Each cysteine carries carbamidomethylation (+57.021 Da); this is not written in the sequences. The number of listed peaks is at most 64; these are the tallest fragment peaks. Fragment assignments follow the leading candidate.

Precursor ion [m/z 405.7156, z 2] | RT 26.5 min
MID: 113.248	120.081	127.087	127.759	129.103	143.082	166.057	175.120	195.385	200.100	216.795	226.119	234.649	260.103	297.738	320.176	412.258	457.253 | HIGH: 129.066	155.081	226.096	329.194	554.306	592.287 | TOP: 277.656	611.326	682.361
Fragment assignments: y1 (175.120), y3 (329.194), y4 (457.253), y5 (554.306), y5²⁺ (277.656), y6 (611.326), y7 (682.361), b2 (129.066), b3 (200.100), internal GP-CO (127.087), internal AA (143.082), internal GP (155.081), internal PQ (226.119)
Top candidate: GAAGPQGPR
Certainty: very high
Not ruled out: none in contention
PTMs: none
Monoisotopic mass: 809.4144 Da
Species: Pogona vitticeps
Observed mass: 809.417 Da
Stretches of unproven order: G1-A2, G7-P8

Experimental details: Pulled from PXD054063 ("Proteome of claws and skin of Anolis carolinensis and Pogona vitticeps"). The study covers Anolis carolinensis and Pogona vitticeps. The study tests whether genes linked to claws (hair keratin homologs and epidermal differentiation complex genes EDYM1 and EDCCs) are expressed as proteins in lizard claws. Claws or claw-bearing toes and skin of the green anole and bearded dragon were compared by shotgun proteomics. Conditions of this sample: material: back skin. Cleavage enzyme: trypsin. Acquisition details: instrument Orbitrap Exploris 480, fragmentation HCD.